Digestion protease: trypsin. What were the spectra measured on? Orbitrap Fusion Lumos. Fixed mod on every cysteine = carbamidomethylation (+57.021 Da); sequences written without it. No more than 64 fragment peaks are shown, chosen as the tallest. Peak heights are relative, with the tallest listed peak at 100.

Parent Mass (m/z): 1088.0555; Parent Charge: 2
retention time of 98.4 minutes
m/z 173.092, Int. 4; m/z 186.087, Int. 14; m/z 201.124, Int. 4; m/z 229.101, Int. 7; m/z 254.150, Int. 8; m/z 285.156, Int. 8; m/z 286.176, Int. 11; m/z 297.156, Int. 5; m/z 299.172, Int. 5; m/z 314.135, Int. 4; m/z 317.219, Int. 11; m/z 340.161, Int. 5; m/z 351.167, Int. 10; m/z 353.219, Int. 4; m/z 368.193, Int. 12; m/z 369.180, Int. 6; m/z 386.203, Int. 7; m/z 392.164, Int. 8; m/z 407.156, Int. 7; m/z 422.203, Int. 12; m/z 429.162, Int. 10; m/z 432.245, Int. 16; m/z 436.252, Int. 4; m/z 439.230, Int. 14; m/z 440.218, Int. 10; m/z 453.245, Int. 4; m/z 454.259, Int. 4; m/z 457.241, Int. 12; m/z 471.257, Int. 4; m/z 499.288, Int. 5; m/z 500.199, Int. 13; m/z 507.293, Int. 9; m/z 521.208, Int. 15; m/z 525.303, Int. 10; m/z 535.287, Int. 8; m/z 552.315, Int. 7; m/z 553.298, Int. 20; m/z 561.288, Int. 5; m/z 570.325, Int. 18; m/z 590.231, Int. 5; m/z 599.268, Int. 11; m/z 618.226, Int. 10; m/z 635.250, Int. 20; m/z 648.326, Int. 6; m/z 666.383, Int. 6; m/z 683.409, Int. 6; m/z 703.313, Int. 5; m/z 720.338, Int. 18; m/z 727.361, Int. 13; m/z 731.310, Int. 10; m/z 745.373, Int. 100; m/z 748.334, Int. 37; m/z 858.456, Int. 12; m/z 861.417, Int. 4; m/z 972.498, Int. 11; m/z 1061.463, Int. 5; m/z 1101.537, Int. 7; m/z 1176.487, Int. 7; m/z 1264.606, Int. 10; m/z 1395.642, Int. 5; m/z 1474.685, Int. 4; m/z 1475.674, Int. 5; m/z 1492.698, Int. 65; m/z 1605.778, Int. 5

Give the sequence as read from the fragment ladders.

The precursor appears at m/z 1088.0555 with charge 2+; its neutral mass is 2174.096 Da.

Start at 19.018 (water plus a proton) and follow the y series from the C-terminus:
y? 317.219: +298.201 = an unresolved gap
y? 432.245: +115.026 = possibly D
y? 561.288: +129.043 = E
y? 648.326: +87.038 = S
y? 745.373: +97.047 = P
y? 858.456: +113.083 = L/I
y? 972.498: +114.042 = N
y? 1101.537: +129.039 = E
y? 1264.606: +163.069 = Y
y? 1395.642: +131.036 = M
y? 1492.698: +97.056 = P
y? 1605.778: +113.080 = L/I
From the last y ion to the whole peptide (MH+): 569.33 = an unresolved gap

Reading from the N-terminal end, the b series starts at a proton (1.007):
b2 186.087: +185.080 = maybe A + N, or G + Q; order not shown
b3 285.156: +99.069 = V
b4 386.203: +101.047 = T
b5 457.241: +71.038 = A
b6 570.325: +113.084 = L/I
b7 683.409: +113.084 = L/I

That gives [gap 185.080]VTALLPMYENLPSE[gap 115.026][gap 298.201]; these steps do not settle the rest. Read L as L or I.

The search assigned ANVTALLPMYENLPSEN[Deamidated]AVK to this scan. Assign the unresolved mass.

- AN: calculated 185.080, observed 185.080
- N[Deamidated]: calculated 115.027, observed 115.026
- AVK: calculated 298.200, observed 298.201
Peptide mass: 2174.093 Da (calculated).

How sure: confident
Ions assigned:
| m/z | ion |
|---|---|
| 317.22 | y3 |
| 432.25 | y4 |
| 561.29 | y5 |
| 648.33 | y6 |
| 745.37 | y7 |
| 858.46 | y8 |
| 972.50 | y9 |
| 1101.54 | y10 |
| 1264.61 | y11 |
| 1395.64 | y12 |
| 1492.70 | y13 |
| 1605.78 | y14 |
| 186.09 | b2 |
| 285.16 | b3 |
| 386.20 | b4 |
| 457.24 | b5 |
| 570.33 | b6 |
| 683.41 | b7 |
| 727.36 | y7-H2O |
| 1474.69 | y13-H2O |
| 1475.67 | y13-NH3 |
| 368.19 | b4-H2O |
| 369.18 | b4-NH3 |
| 439.23 | b5-H2O |
| 440.22 | b5-NH3 |
| 552.32 | b6-H2O |
| 553.30 | b6-NH3 |
| 666.38 | b7-NH3 |
| 173.09 | TA internal |
| 201.12 | VT internal |
| 229.10 | PM internal |
| 286.18 | TAL internal |
| 314.14 | PSE internal |
| 392.16 | PMY internal |
| 407.16 | YEN internal |
| 429.16 | PSEN[Deamidated] internal |
| 500.20 | PSEN[Deamidated]A internal |
| 521.21 | PMYE internal |
| 599.27 | PSEN[Deamidated]AV internal |
| 635.25 | PMYEN internal |
| 748.33 | PMYENL internal |